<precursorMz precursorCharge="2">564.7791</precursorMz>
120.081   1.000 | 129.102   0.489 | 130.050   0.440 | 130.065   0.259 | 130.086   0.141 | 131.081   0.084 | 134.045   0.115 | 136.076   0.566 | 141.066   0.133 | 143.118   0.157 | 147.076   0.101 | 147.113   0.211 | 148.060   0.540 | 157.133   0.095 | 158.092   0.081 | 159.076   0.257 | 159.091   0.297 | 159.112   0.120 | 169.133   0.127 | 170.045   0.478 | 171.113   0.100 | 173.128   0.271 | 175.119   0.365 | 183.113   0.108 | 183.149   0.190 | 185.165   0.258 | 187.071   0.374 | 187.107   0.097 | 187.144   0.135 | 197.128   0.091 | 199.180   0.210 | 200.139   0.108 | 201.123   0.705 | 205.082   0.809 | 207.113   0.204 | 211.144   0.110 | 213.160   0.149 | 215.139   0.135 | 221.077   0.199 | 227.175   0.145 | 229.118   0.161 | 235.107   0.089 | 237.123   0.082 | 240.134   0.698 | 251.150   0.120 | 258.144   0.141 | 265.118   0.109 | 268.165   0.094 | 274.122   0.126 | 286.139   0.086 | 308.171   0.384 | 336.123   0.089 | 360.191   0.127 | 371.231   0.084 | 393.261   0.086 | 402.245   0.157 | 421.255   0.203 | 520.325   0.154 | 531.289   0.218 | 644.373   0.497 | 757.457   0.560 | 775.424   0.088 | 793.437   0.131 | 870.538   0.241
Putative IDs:
1. LGHLVSWMGE [confident, 99%]
PTMs: none
Chemical formula: C51H77N13O14S
Calculated monoisotopic mass: 1127.5434 Da
Precursor error: +0.2 ppm
Share of listed intensity explained: 25%
Protein match: Electron transfer flavoprotein-ubiquinone oxidoreductase, mitochondrial (Etfdh, Q921G7)
Organism: Mus musculus
Precursor neutral mass: 1127.544 Da
Order not shown by the fragments: L1-G2, S6-W7
Assigned peaks: 130.050 (y1-H2O); 143.118 (a2); 148.060 (y1); 159.091 (immonium W); 171.113 (b2); 187.071 (y2-H2O); 205.082 (y2); 308.171 (b3); 336.123 (y3); 393.261 (a4); 421.255 (b4); 520.325 (b5); 775.424 (b7-H2O); 793.437 (b7)

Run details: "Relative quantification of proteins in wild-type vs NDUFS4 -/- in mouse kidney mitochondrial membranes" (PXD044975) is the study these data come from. The analysed material came from Mus musculus. Sample details: material: kidney mitochondrial membranes; genotype: wild type; health: healthy; time: age 4-5 weeks. Digestion: trypsin. Instrument used: Q Exactive HF. Fragmentation used: HCD.